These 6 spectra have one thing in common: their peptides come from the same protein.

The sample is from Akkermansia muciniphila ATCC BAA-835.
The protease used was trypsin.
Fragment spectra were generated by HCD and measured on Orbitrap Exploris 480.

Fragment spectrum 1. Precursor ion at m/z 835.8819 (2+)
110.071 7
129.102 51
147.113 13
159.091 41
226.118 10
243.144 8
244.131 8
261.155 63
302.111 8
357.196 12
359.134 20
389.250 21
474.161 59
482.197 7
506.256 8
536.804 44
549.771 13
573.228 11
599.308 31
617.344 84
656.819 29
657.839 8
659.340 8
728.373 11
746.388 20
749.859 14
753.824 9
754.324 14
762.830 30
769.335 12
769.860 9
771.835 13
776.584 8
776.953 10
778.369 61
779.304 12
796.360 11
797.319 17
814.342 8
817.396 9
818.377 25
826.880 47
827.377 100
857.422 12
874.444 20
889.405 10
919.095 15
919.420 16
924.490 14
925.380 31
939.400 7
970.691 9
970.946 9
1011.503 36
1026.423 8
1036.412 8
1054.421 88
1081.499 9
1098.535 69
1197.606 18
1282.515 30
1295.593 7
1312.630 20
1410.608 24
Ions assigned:
- y1 +K, 147.113
- y2 +N, 261.155
- y3 +K, 389.250
- y5 +PM, 617.344
- y6 +E, 746.388
- y7 +Q, 874.444
- y8 +H, 1011.503
- y8++, 506.256
- y9 +S, 1098.535
- y9++, 549.771
- y10 +V, 1197.606
- y10++, 599.308
- y11 +D, 1312.630
- y11++, 656.819
- y12++ +W, 749.859
- y13++ +G, 778.369
- b3 +DGW, 359.134
- b4 +D, 474.161
- b5 +V, 573.228
- b7 +SH, 797.319
- b8 +Q, 925.380
- b9 +E, 1054.421
- b11 +PM, 1282.515
- b12 +K, 1410.608
- b13++ +N, 762.830
- y1-H2O, 129.102
- y2-H2O, 243.144
- y2-NH3, 244.131
- y6-H2O, 728.373
- y7-NH3, 857.422
- y9-NH3, 1081.499
- y11-NH3, 1295.593
- y13-NH3++, 769.860
- b7-H2O, 779.304
- b9-H2O, 1036.412
- b13-H2O++, 753.824
- a9, 1026.423
- precursor-H2O++, 826.880
- internal WD, 302.111
- internal PMK, 357.196
- internal SHQE, 482.197
- immonium H, 110.071
- immonium W, 159.091
- b13-H2O++ iso1, 754.324
Possible peptides:
1. DGWDVSHQEPMKNK | 99%

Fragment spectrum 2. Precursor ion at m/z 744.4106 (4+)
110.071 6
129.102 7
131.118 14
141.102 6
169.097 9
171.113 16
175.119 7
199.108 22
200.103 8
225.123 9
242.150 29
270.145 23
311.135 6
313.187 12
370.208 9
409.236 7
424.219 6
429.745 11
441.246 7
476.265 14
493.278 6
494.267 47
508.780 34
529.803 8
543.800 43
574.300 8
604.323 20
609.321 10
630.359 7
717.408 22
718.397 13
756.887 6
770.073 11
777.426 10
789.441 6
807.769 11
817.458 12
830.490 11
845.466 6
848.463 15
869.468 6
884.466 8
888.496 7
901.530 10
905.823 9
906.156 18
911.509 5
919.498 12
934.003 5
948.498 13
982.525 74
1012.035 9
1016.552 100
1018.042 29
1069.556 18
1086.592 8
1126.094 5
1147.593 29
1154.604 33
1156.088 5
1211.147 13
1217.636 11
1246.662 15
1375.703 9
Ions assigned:
- y1 +R, 175.119
- y4 +GLM, 476.265
- y5 +Q, 604.323
- y6 +L, 717.408
- y7 +I, 830.490
- y8 +A, 901.530
- y18++, 1012.035
- y19++ +D, 1069.556
- y20++ +L, 1126.094
- y21+++ +G, 770.073
- y22++ +L, 1211.147
- y22+++, 807.769
- y23+++ +L, 845.466
- b2 +IQ, 242.150
- b3 +Q, 370.208
- b4 +A, 441.246
- b11, 1154.604
- b2-NH3, 225.123
- b4-NH3, 424.219
- internal QAL, 313.187
Possible peptides:
1. IQQALLGLDSDESVKKNSFAILQGLMR | 99%
Likely also present: TPAPVAALHEVMPAAFNELVR [z=3] - b2 199.108, b3 270.145, y5 630.359, y6 777.426, y7 848.463, y8 919.498, y9 1016.552, b11 1086.592, y10 1147.593, b12 1217.636, y11 1246.662, y12 1375.703

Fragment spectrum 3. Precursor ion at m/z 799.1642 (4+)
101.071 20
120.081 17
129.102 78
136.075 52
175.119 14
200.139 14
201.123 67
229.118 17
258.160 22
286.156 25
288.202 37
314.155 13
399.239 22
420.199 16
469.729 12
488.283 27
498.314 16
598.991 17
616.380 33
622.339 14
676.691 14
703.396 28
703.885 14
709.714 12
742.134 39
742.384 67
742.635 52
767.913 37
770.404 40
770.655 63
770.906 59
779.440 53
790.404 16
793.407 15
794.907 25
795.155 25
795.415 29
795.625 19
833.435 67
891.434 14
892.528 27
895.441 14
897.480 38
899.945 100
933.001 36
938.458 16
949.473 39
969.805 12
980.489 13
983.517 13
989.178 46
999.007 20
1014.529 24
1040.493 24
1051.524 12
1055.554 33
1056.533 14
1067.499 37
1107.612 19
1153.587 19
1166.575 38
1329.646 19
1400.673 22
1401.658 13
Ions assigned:
- y1 +R, 175.119
- y2 +L, 288.202
- y4 +AE, 488.283
- y5 +K, 616.380
- y6 +Y, 779.440
- y7 +L, 892.528
- y9 +SQ, 1107.612
- y12++ +GIQ, 703.396
- y13++ +E, 767.913
- y14++ +M, 833.435
- y15++ +K, 897.480
- y16++ +A, 933.001
- y16+++, 622.339
- y17++ +Y, 1014.529
- y17+++, 676.691
- y18+++ +V, 709.714
- y25+++, 989.178
- y25++++, 742.134
- y26++++ +L, 770.404
- b2 +DL, 229.118
- b8, 938.458
- b8++, 469.729
- b9 +E, 1067.499
- b10 +V, 1166.575
- b11 +Y, 1329.646
- b12 +A, 1400.673
- y3-H2O, 399.239
- y18-NH3++, 1055.554
- a2, 201.123
- precursor-NH3++++, 794.907
- internal AK, 200.139
- immonium Q, 101.071
- immonium Y, 136.075
- y25++++ iso1, 742.384
- y25++++ iso2, 742.635
- y26++++ iso1, 770.655
- y26++++ iso2, 770.906
- precursor-NH3++++ iso1, 795.155
Possible peptides:
1. DLPPRTEEEVYAKMEGIQSQLYKAELR | 99%

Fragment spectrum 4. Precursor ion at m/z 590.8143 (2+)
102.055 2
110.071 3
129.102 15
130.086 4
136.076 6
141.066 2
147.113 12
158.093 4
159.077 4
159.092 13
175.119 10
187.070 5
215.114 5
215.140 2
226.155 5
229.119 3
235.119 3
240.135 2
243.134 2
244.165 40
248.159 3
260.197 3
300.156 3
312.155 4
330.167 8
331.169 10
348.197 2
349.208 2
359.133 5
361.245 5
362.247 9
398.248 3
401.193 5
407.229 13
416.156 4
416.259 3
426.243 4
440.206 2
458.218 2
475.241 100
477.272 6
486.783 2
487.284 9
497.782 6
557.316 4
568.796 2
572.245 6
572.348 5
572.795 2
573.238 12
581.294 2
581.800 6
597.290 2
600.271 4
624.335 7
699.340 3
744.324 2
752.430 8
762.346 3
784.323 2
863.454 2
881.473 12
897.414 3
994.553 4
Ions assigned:
- y1 +K, 147.113
- y2 +T, 248.159
- y3 +T, 349.208
- y4 +Q, 477.272
- y5 +F, 624.335
- y6 +K, 752.430
- y7 +E, 881.473
- y8 +I, 994.553
- y8++, 497.782
- b2 +GE, 187.070
- b3 +I, 300.156
- y1-H2O, 129.102
- y1-NH3, 130.086
- y7-H2O, 863.454
- a2, 159.077
- immonium E, 102.055
Possible peptides:
1. GEIEKFQTTK | 99%

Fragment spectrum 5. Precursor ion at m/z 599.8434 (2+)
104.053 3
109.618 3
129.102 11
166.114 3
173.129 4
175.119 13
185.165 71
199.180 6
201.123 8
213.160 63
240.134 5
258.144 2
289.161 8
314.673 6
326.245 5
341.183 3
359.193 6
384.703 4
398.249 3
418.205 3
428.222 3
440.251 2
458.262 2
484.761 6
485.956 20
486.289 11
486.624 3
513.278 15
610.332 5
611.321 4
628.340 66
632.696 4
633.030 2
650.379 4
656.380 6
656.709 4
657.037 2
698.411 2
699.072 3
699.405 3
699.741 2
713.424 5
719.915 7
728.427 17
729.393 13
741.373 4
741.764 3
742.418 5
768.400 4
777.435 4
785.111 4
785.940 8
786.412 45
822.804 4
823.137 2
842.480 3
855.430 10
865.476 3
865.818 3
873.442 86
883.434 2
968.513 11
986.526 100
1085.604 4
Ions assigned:
- y1 +R, 175.119
- y2 +N, 289.161
- y3 +E, 418.205
- y5 +PI, 628.340
- y5++, 314.673
- y6 +T, 729.393
- y7 +G, 786.412
- y8 +S, 873.442
- y9 +L, 986.526
- y10 +V, 1085.604
- b2 +LV, 213.160
- b3 +L, 326.245
- y4-H2O, 513.278
- y5-H2O, 610.332
- y5-NH3, 611.321
- y7-H2O, 768.400
- y7-H2O++, 384.703
- y8-H2O, 855.430
- y8-H2O++, 428.222
- y9-H2O, 968.513
- y9-H2O++, 484.761
- a2, 185.165
- internal LS-CO, 173.129
- internal LS, 201.123
- internal LSG-H2O, 240.134
- internal LSG, 258.144
- internal LSGT, 359.193
Possible peptides:
1. LVLSGTPIENR | 99%

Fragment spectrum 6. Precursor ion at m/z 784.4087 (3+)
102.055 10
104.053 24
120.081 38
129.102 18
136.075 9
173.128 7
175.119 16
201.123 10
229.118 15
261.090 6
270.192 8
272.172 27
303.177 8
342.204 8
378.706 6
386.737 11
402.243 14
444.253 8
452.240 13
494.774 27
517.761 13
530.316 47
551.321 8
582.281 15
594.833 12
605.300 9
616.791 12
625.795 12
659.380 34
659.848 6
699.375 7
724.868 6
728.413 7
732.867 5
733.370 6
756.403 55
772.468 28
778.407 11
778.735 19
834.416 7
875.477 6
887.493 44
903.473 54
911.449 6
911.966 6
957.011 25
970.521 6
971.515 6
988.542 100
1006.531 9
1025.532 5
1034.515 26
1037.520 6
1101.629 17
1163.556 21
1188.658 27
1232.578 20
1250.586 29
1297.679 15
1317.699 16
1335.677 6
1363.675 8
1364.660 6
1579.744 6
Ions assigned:
- y1 +R, 175.119
- y2 +Q, 303.177
- y3 +V, 402.243
- y5 +EK, 659.380
- y6 +L, 772.468
- y6++, 386.737
- y7 +D, 887.493
- y7++, 444.253
- y8 +T, 988.542
- y8++, 494.774
- y9 +I, 1101.629
- y9++, 551.321
- y10 +S, 1188.658
- y10++, 594.833
- y11 +E, 1317.699
- y12++ +M, 724.868
- b2 +RL, 270.192
- b6, 756.403
- b6++, 378.706
- b7 +F, 903.473
- b7++, 452.240
- b8 +M, 1034.515
- b8++, 517.761
- b9 +E, 1163.556
- b9++, 582.281
- b10 +S, 1250.586
- b10++, 625.795
- b11 +I, 1363.675
- b12++ +T, 732.867
- b13 +D, 1579.744
- y8-NH3, 971.515
- b10-H2O, 1232.578
- b10-H2O++, 616.791
- a6, 728.413
- a7, 875.477
- a11, 1335.677
- precursor-H2O+++, 778.407
- precursor-NH3+++, 778.735
- internal SI-CO, 173.128
- internal SI, 201.123
- internal DL, 229.118
- internal ME, 261.090
- immonium E, 102.055
- immonium M, 104.053
- immonium F, 120.081
- immonium Y, 136.075
- b12++ iso1, 733.370
Possible peptides:
1. RLPYPEFMESITDLEKVQR | 99%

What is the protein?
Non-specific serine/threonine protein kinase (Amuc_1769, B2UMN1).

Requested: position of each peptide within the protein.
RLPYPEFMESITDLEKVQR (190-208), DGWDVSHQEPMKNK (488-501), LVLSGTPIENR (857-867), DLPPRTEEEVYAKMEGIQSQLYKAELR (924-950), IQQALLGLDSDESVKKNSFAILQGLMR (952-978), GEIEKFQTTK (1054-1063).

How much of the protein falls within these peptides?
108 of 1171 residues covered (9%).